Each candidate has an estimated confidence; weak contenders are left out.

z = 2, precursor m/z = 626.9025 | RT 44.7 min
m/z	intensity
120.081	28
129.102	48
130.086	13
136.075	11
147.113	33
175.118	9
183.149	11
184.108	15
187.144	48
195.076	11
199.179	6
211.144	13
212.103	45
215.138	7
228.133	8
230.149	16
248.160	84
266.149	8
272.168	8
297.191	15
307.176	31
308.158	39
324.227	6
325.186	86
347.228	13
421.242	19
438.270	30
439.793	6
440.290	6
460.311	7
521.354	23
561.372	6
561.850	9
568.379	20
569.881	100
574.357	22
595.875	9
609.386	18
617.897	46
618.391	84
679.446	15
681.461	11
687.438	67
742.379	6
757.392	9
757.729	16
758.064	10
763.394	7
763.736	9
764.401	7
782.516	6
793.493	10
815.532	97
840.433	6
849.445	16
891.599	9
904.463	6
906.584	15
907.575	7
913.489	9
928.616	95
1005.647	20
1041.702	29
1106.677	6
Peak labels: y1 +K 147.113, y2 +T 248.160, y3 +V 347.228, y5 +AR 574.357, y6 +L 687.438, y7 +K 815.532, y8 +I 928.616, b2 +VQ 228.133, b3 +P 325.186, b4 +I 438.270, b6 +KL 679.446, b8 +AR 906.584, b9 +V 1005.647, y1-H2O 129.102, y1-NH3 130.086, y2-H2O 230.149, b3-H2O 307.176, b3-NH3 308.158, b4-NH3 421.242, a3 297.191, precursor-H2O++ 617.897, precursor-NH3++ 618.391, int PI-CO 183.149, int PI 211.144
Rank 1: VQPIKLARVTK 0.85
Modifications: none
Monoisotopic mass: 1251.8027 Da
Error: -9.8 ppm
Cleavages seen: 8 of 10
Protein match: Small ribosomal subunit protein eS28 (RPS28, P62857)
Residues: 6-16
Neutral mass: 1251.790 Da
Residues the ladder does not order: V1-Q2, A7-R8

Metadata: This sample is of Homo sapiens origin. Proteins were digested with trypsin. For these spectra the fragmentation method was HCD.